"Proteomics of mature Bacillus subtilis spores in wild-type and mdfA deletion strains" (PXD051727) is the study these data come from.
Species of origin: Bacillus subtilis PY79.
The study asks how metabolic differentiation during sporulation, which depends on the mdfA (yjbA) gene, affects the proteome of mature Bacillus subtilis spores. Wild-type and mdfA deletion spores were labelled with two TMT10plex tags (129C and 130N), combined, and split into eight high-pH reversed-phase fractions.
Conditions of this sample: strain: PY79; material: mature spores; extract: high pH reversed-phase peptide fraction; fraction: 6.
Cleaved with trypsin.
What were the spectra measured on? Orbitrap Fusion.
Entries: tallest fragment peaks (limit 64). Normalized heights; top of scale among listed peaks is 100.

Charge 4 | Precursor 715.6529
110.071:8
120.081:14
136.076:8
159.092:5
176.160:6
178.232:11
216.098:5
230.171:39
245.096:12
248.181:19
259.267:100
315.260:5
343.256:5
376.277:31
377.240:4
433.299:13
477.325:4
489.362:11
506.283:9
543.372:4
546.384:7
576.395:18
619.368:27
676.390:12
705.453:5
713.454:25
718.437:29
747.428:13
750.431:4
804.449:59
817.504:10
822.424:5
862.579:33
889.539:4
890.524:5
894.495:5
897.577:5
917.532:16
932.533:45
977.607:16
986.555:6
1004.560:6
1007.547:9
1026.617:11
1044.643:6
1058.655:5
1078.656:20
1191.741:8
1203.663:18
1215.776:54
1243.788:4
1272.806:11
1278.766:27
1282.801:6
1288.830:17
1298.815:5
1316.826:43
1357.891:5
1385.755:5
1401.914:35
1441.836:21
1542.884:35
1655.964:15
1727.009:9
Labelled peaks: 120.081 (immonium F), 136.076 (immonium Y), 230.171 (cleaved tag), 376.277 (y1), 377.240 (b1), 619.368 (b3), 676.390 (b4), 747.428 (b5), 804.449 (b6), 862.579 (y3), 889.539 (a7), 917.532 (b7), 977.607 (y4), 986.555 (b8-H2O), 1004.560 (b8), 1078.656 (y5), 1191.741 (y6), 1203.663 (b10), 1278.766 (y7), 1441.836 (y8), 1542.884 (y9), 1655.964 (y10), 1727.009 (y11)
Possible peptides:
1. [+229.1629]-FLEGAGLSQAITYSLTN[+0.9840]EK[+229.1629]K[+229.1629] via the M+1 peak, probability 80%
2. [+229.1629]-FLEGAGLSQ[+0.9840]AITYSLTN[+0.9840]EK[+229.1629]K[+229.1629], probability 5%
Either deamidation, or the instrument picked a heavier isotope.
Species: Bacillus subtilis
Observed mass: 2858.582 Da (M+1 peak)